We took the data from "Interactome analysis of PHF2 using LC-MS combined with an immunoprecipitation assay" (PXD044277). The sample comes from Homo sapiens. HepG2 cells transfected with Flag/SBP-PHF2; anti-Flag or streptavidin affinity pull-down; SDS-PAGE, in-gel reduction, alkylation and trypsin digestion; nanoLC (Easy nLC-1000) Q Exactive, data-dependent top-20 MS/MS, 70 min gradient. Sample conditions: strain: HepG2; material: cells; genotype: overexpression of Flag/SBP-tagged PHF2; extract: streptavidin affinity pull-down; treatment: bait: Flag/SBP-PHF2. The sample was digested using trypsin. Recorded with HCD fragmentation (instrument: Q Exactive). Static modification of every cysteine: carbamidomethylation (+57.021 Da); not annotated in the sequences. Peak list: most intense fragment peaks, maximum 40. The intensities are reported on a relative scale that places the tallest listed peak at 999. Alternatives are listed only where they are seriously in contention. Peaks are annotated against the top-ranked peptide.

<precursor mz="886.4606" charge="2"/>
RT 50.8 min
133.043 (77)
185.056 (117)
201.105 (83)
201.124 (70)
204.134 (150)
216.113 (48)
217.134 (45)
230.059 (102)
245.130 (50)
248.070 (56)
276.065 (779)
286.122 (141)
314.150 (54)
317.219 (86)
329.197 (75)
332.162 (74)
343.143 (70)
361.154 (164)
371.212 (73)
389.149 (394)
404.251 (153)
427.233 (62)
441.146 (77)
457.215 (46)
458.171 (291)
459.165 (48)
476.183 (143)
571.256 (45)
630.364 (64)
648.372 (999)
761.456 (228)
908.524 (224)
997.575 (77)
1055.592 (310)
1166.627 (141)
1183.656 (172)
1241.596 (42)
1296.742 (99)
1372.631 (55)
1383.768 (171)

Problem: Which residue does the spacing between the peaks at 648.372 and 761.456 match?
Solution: Subtraction gives 113.084, which matches the residue mass of leucine or isoleucine (L/I) (113.084).

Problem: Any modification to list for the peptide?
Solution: No reportable modification.

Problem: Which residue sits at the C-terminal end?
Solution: K = lysine.

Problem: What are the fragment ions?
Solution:
a1 133.043
internal IS 201.124
y2 204.134
internal PF-28 217.134
internal PF 245.130
a2 248.070
b2 276.065
internal PFS-18 314.150
y3 317.219
internal PFS 332.162
a3 361.154
b3 389.149
y4 404.251
b4-18 458.171
b4 476.183
b5-18 571.256
y6-18 630.364
y6 648.372
y7 761.456
y8 908.524
y9 1055.592
y10-17 1166.627
y10 1183.656
y11 1296.742
y12 1383.768

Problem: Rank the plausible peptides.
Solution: CDISLQFFLPFSLGK - firm